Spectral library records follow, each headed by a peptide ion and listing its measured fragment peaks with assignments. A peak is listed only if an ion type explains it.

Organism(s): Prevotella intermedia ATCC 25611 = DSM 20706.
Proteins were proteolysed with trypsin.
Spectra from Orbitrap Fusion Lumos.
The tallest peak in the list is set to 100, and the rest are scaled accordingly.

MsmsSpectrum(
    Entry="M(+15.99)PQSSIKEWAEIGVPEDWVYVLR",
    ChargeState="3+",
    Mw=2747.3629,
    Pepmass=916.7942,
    msms={136.0754: (5, "imm. Y"), 159.0916: (8, "imm. W"), 175.1188: (8, "y1"), 197.1287: (6, "internal-VP"), 245.0961: (6, "b2"), 342.1296: (10, "internal-PED"), 373.1542: (6, "b3"), 460.1867: (4, "b4"), 528.2108: (7, "internal-PEDW"), 550.3349: (8, "y4"), 587.7809: (4, "b10^2"), 588.8063: (13, "y9^2"), 642.2926: (8, "b6-H2O"), 652.3024: (5, "b11^2"), 835.4840: (27, "y6"), 950.5101: (16, "y7"), 1079.5509: (7, "y8"), 1176.6073: (100, "y9"), 1332.6978: (21, "y11"), 1445.7902: (5, "y12")}
)
Confidence: 0.99

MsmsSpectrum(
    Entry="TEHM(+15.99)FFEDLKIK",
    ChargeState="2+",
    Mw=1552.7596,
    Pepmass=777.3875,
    msms={110.0709: (34, "imm. H"), 129.1019: (100, "y1-H2O"), 130.0858: (10, "y1-NH3"), 147.1125: (24, "y1"), 203.1022: (9, "a2"), 231.0976: (6, "b2"), 242.1859: (13, "y2-H2O"), 260.1969: (44, "y2"), 285.1014: (12, "internal-HM(+15.99)"), 350.1452: (8, "b3-H2O"), 368.1565: (44, "b3"), 388.2919: (18, "y3"), 392.1448: (8, "internal-FED"), 451.1965: (7, "b4-CH4SO"), 501.3766: (27, "y4"), 515.1932: (15, "b4"), 527.2044: (6, "b8^2"), 616.4057: (10, "y5"), 630.3434: (34, "y10-CH4SO^2"), 634.2651: (6, "a5"), 662.2689: (9, "b5"), 662.3430: (34, "y10^2"), 704.3381: (7, "b11^2"), 717.8575: (7, "y11-H2O^2"), 745.3887: (39, "prec-CH4SO^2"), 809.3312: (11, "b6"), 892.5156: (21, "y7"), 938.3676: (8, "b7"), 989.4009: (17, "b8-CH4SO"), 1039.5818: (37, "y8"), 1053.4006: (30, "b8"), 1102.4833: (15, "b9-CH4SO"), 1122.6255: (20, "y9-CH4SO"), 1166.4813: (19, "b9"), 1186.6119: (11, "y9"), 1230.5770: (7, "b10-CH4SO")}
)
Confidence: 0.99

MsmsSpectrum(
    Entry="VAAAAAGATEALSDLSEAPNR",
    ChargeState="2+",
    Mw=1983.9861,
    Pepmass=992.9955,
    msms={143.0812: (12, "internal-AA"), 171.1126: (34, "b2"), 175.1187: (45, "y1"), 200.1030: (11, "internal-AAG"), 201.1234: (11, "internal-LS"), 212.1029: (10, "internal-PN"), 214.1185: (34, "internal-AAA"), 242.1500: (69, "b3"), 283.1393: (11, "internal-APN"), 285.1558: (55, "internal-AAAA"), 313.1871: (32, "b4"), 356.2290: (10, "a5"), 369.1876: (15, "y3-NH3"), 384.2241: (30, "b5"), 386.2148: (34, "y3"), 457.2519: (100, "y4"), 512.2833: (18, "b7"), 583.3175: (11, "b8"), 586.2946: (19, "y5"), 666.3544: (15, "b9-H2O"), 673.3296: (30, "y6"), 786.4106: (64, "y7"), 901.4429: (21, "y8"), 988.4705: (75, "y9"), 1101.5531: (45, "y10"), 1172.5891: (69, "y11"), 1301.6340: (31, "y12"), 1302.6365: (39, "y12+i"), 1402.6801: (74, "y13"), 1473.7151: (33, "y14"), 1513.7242: (12, "y15-NH3"), 1530.7397: (74, "y15"), 1531.7404: (79, "y15+i"), 1601.7764: (56, "y16")}
)
Confidence: 0.99